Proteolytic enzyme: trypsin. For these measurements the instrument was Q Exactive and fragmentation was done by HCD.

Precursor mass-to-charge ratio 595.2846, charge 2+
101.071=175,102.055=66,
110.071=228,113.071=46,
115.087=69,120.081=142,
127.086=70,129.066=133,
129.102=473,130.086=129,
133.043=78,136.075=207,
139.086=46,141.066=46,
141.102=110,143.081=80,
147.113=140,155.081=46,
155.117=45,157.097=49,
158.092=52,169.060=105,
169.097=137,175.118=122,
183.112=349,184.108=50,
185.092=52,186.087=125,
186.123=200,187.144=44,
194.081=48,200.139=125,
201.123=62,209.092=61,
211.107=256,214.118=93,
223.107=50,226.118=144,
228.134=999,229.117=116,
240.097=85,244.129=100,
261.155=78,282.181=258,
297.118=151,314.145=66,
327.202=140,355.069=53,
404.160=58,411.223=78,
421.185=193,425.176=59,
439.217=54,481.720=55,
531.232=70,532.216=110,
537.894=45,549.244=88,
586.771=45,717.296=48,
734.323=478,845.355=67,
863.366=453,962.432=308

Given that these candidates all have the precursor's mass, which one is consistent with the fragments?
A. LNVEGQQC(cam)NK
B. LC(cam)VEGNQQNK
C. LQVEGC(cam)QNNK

A - LNVEGQQC(cam)NK. Matched b and y ion counts: 10 for A, 2 for B and 3 for C.

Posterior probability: 0.99
Assigned peaks: b2 (228.134) | y6 (734.323) | y1-H2O (129.102) | y7 (863.366) | y8 (962.432) | b2-NH3 (211.107) | int NV-CO (186.123) | y3 (421.185) | imm Q (101.071) | b3 (327.202) | y1 (147.113) | y1-NH3 (130.086) | a2 (200.139) | int GQ (186.087) | int VE (229.117) | y4-NH3 (532.216) | y2-NH3 (244.129) | int NV (214.118) | y4 (549.244) | y2 (261.155) | imm C(cam) (133.043) | y4-H2O (531.232) | y7-H2O (845.355) | imm E (102.055) | int GQQ (314.145) | int VE-CO (201.123) | y3-NH3 (404.160) | y8++ (481.720) | b4-NH3 (439.217) | int GQ-CO (158.092) | y6-NH3 (717.296) | precursor-NH3++ (586.771)